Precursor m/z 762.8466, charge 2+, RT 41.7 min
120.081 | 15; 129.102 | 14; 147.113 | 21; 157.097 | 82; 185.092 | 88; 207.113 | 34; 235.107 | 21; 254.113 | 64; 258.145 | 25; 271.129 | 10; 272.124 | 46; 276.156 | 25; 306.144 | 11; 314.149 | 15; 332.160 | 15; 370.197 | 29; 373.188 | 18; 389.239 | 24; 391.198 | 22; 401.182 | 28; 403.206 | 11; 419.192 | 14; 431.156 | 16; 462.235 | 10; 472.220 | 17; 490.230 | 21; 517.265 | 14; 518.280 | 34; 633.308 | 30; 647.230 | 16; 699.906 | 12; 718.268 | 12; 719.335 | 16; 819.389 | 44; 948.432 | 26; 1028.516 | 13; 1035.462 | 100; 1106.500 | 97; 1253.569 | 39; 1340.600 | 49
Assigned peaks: y1 = 147.113; y2 = 276.156; y3 = 389.239; y4 = 518.280; y5 = 633.308; y6 = 819.389; y7 = 948.432; y8 = 1035.462; y9 = 1106.500; y10 = 1253.569; y11 = 1340.600; y12 2+ = 719.335; b2 = 185.092; b3 = 272.124; b4 = 419.192; b5 = 490.230; y1-H2O = 129.102; y2-H2O = 258.145; b3-H2O = 254.113; b4-H2O = 401.182; b5-H2O = 472.220; a2 = 157.097; a4 = 391.198; a5 = 462.235; internal-SF-CO = 207.113; internal-SF = 235.107; internal-SFA = 306.144; internal-PSF-H2O = 314.149; internal-PSF = 332.160; internal-EWD = 431.156; imm F = 120.081
Candidate: SPSFASEWDEIEK (confidence 99%)
Modifications: none
Formula: C68H97N15O25
Bonds covered: 12 of 12
Stretches of unproven order: none

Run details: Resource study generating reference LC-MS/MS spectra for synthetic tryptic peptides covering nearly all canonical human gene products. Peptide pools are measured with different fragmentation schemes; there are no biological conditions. The sample: run type: standard. Which fragmentation method? HCD. These are synthetic peptides, not a digest.